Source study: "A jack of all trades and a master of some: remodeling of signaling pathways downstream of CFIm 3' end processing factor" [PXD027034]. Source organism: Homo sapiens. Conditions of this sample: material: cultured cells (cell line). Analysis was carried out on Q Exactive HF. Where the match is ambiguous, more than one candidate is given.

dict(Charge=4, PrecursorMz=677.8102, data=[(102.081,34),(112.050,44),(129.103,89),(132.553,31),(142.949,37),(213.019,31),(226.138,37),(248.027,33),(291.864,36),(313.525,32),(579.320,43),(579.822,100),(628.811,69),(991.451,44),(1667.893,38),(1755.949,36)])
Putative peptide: none found
Observed mass: 2707.212 Da